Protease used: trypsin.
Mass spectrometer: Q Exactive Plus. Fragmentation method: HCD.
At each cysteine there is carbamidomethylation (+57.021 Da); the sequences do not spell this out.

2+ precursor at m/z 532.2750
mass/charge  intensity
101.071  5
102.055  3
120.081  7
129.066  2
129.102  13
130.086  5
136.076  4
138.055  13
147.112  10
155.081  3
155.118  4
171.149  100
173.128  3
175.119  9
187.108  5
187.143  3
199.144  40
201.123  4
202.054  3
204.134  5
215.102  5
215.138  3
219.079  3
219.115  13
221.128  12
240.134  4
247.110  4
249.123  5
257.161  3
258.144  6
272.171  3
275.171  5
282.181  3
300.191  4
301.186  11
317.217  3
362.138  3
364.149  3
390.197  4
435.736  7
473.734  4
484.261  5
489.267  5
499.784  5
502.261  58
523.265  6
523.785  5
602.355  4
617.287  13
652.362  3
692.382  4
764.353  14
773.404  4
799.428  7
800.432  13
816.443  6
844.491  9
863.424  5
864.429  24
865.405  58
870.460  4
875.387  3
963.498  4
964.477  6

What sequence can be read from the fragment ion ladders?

With m/z 532.2750 and charge 2+, the precursor has a neutral mass of 1062.535 Da.

Stepping through the y ions from the C-terminus, beginning from water plus a proton (19.018):
y1 175.119: +156.101 = R
y? 502.261: +327.142 = a gap (residues unknown)
y? 617.287: +115.026 = D
y? 764.353: +147.066 = F
y? 865.405: +101.052 = T
y? 964.477: +99.072 = V
Last y -> MH+ (whole peptide): 99.07 = V

b ions, from the N-terminus, starting at a proton (1.007):
b2 199.144: +198.137 = tentatively V + V
b3 300.191: +101.047 = T

What the steps support is VVTFD[gap 327.142]R; they leave the rest open.

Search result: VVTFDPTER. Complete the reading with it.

327.142: PTE, 327.143 by calculation
The whole peptide comes to 1062.535 Da, against 1062.535 measured.

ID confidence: 99%
Labelled peaks: 175.119 [y1 +R], 502.261 [y4 +PTE], 617.287 [y5 +D], 764.353 [y6 +F], 865.405 [y7 +T], 964.477 [y8 +V], 199.144 [b2 +VV], 300.191 [b3 +T], 473.734 [y8-H2O 2+], 282.181 [b3-H2O], 171.149 [a2], 523.265 [precursor-H2O 2+], 173.128 [internal VT-CO], 201.123 [internal VT], 221.128 [internal TF-CO], 249.123 [internal TF], 364.149 [internal TFD], 102.055 [imm E], 120.081 [imm F]